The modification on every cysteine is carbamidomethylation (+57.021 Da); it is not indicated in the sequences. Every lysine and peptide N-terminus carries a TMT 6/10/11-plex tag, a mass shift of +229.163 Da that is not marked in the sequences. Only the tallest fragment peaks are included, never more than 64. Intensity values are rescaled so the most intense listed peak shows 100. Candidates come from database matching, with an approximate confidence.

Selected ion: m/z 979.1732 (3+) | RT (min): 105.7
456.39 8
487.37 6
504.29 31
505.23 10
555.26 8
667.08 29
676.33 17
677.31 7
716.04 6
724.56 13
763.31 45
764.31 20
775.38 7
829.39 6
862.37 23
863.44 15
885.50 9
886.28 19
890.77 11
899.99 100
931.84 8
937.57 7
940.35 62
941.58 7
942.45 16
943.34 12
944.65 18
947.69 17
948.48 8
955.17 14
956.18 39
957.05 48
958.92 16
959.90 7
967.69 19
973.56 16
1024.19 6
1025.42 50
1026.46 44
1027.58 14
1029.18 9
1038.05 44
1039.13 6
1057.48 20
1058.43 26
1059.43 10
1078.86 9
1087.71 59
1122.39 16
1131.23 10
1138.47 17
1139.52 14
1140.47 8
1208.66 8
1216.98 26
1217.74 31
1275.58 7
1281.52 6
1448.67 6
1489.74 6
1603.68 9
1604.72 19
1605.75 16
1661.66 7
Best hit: LLVCNIDGCLTN(+0.98)GHIYVSGDQK [strong]
Modifications: deamidation on N12; Molecular formula: C121[13C]8H209N31[15N]2O40S2; Calculated monoisotopic mass: 2934.4985 Da; Matched intensity: 41%; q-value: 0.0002; From protein: N-acylneuraminate cytidylyltransferase (Cmas, Q99KK2); Residues the ladder does not order: L1-L2, C4-N5, G8-C9, G19-D20, Q21-K22
Ion assignments: {"940.35": "y15++", "1025.42": "y7", "763.31": "y5", "956.18": "b15++", "504.29": "y2", "1216.98": "b20++", "862.37": "y6", "1057.48": "b7", "764.31": "y5 13C", "676.33": "y4", "1138.47": "y8", "942.45": "b6", "863.44": "y6 13C", "1139.52": "y8 13C", "724.56": "y11++", "943.34": "b6 13C", "505.23": "y2 13C", "1603.68": "b12", "456.39": "b2", "555.26": "b3", "677.31": "y4 13C", "775.38": "y12++", "1661.66": "y13", "1275.58": "y9", "829.39": "b5"}

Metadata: This one is from Mus musculus. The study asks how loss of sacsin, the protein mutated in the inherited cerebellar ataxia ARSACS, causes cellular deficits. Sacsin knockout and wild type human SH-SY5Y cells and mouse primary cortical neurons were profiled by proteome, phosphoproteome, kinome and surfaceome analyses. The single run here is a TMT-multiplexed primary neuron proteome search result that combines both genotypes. Lysates acetone precipitated, reduced, alkylated, trypsin digested, TMT labelled and mixed, high pH reversed-phase fractionated into 24 concatenated fractions; nanoLC C18 on Orbitrap Fusion Lumos in SPS-MS3 mode. Proteolysis: trypsin. Acquired with CID fragmentation. Low-resolution MS/MS; allow 0.5 m/z on fragment masses.